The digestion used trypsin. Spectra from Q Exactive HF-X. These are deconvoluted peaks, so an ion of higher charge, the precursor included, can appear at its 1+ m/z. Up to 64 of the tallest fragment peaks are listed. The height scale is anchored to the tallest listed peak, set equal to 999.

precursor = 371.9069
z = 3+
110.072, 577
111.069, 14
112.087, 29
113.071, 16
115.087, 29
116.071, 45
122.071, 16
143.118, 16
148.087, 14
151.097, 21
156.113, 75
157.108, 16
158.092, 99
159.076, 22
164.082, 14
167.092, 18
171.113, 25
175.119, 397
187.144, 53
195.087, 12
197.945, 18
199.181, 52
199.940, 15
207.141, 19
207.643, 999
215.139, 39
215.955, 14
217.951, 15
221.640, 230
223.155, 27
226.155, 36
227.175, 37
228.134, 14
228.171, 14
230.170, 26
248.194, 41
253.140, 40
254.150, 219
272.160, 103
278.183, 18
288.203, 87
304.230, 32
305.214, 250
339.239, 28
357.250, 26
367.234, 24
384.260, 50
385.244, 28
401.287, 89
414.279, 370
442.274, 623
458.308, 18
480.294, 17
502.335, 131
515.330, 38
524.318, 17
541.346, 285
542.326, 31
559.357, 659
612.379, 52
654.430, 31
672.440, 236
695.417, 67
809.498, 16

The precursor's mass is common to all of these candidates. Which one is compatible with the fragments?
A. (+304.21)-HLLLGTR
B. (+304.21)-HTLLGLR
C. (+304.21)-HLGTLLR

Selected: C, (+304.21)-HLGTLLR.

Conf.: 99%
Fragment matches: 559.357 y5; 442.274 b1; 110.072 H immonium; 175.119 y1; 414.279 a1; 541.346 y5-H2O; 305.214 tag ion; 672.440 y6; 221.640 b1 2+; 254.150 internal-LGT-H2O; 502.335 y4; 272.160 internal-LGT; 158.092 y1-NH3; 401.287 y3; 288.203 y2; 695.417 b4-H2O; 187.144 internal-TL-CO; 199.181 internal-LL-CO; 612.379 b3; 384.260 y3-NH3; 215.139 internal-TL; 227.175 internal-LL; 542.326 y5-NH3; 654.430 y6-H2O; 112.087 R-NH3 immonium; 385.244 internal-LGTL; 171.113 internal-LG; 159.076 internal-GT; 278.183 b2 2+; 143.118 internal-LG-CO; 157.108 y1-H2O